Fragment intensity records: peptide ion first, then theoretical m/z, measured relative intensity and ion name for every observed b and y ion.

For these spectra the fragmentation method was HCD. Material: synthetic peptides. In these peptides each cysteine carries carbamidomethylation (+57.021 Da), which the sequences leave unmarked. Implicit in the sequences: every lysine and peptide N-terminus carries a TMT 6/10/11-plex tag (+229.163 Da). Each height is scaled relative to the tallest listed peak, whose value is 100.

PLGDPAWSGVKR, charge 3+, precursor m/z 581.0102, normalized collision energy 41
175.1190 45 y1
344.7370 2 y4++
388.2530 4 y5++
440.3070 10 b2
481.2927 7 y6++
497.3285 9 b3
516.8112 3 y7++
532.3768 2 y2
565.3376 100 y8++
612.3555 96 b4
651.3618 2 y10++
688.4667 4 y4
707.9039 1 y11++
709.4082 4 b5
775.4988 10 y5
780.4453 19 b6
783.9559 6 b11++
961.5781 9 y6
1032.6152 5 y7
1110.5781 2 b9
1129.6680 29 y8
1209.6465 2 b10
1301.7163 3 y10
1414.8004 3 y11

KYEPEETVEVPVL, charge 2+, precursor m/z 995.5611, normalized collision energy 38
231.1703 8 y2
328.2231 24 y3
427.2915 2 y4
587.4281 16 b1
617.8396 61 b6++
668.3635 100 b7++
717.8976 40 b8++
750.4915 7 b2
782.4189 63 b9++
831.9532 3 b10++
879.5340 25 b3
1105.6294 4 b5
1234.6720 6 b6
1335.7196 5 b7
1434.7881 3 b8
1563.8307 6 b9

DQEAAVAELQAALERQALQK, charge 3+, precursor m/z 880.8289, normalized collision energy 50
345.1971 76 b1
376.2757 26 y1
473.2557 36 b2
486.8112 1 y6++
504.3343 15 y2
602.2983 79 b3
617.4184 9 y3
643.3931 1 y9++
673.3354 77 b4
688.4555 9 y4
744.3726 100 b5
799.4830 6 y12++
816.5141 5 y5
843.4410 37 b6
914.4781 21 b7
972.6152 3 y6
1043.5206 22 b8
1084.6155 2 y18++
1156.6047 3 b9
1284.6633 1 b10
1356.8160 1 y10

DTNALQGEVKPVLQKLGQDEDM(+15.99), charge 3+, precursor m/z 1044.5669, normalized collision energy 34
166.0532 4 y1
281.0802 4 y2
345.1971 100 b1
446.2448 14 b2
560.2878 30 b3
631.3249 44 b4
744.4089 49 b5
757.9326 67 b10++
806.4590 4 b11++
855.9932 14 b12++
872.4675 21 b6
912.5352 7 b13++
929.4890 9 b7
976.5645 6 b14++
1058.5316 23 b8
1130.6166 3 y16++
1157.6000 13 b9
1514.8579 4 b10

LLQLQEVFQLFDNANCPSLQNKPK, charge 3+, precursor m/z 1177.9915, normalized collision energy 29
343.2543 29 b1
415.7968 14 y3++
456.3383 29 b2
472.8183 14 y4++
473.3285 100 y2
584.3969 43 b3
685.4320 100 y8++
697.4810 43 b4
765.4473 57 y9++
822.4688 43 y10++
825.5396 43 b5
830.5864 14 y3
857.9874 29 y11++
915.0089 100 y12++
944.6293 29 y4
954.5822 57 b6
972.5223 29 y13++
1046.0565 29 y14++
1053.6505 86 b7
1072.6879 29 y5
1102.5985 29 y15++
1166.6278 43 y16++
1200.7190 57 b8
1240.1620 29 y17++
1289.6963 14 y18++
1328.7776 57 b9
1369.8568 100 y8
1441.8616 43 b10
1529.8875 29 y9
1530.3231 43 b22++
1588.9301 14 b11
1643.9303 29 y10
1703.9570 29 b12

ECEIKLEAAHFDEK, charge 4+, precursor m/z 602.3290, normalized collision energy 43
359.2128 11 b1
376.2757 40 y1
452.7399 8 y5++
505.3183 51 y2
519.2435 7 b2
559.8176 61 b5++
616.3597 28 b6++
620.3453 53 y3
634.6659 2 b12+++
648.2861 23 b3
680.8810 100 b7++
716.3995 78 b8++
751.9181 33 b9++
761.3701 9 b4
767.4137 42 y4
904.4726 5 y5
975.5097 2 y6

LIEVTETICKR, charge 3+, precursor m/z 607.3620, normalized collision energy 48
175.1190 48 y1
266.6920 4 y2++
343.2543 91 b1
403.2494 3 y4++
453.7733 11 y5++
456.3383 44 b2
518.2946 8 y6++
532.3768 4 y2
568.8184 3 y7++
585.3809 100 b3
618.3526 6 y8++
682.8739 4 y9++
684.4493 30 b4
692.4075 5 y3
739.4160 2 y10++
785.4970 11 b5
805.4916 4 y4
906.5392 7 y5
914.5396 10 b6
1015.5873 3 b7
1035.5818 4 y6
1136.6295 11 y7
1235.6979 4 y8
1364.7405 3 y9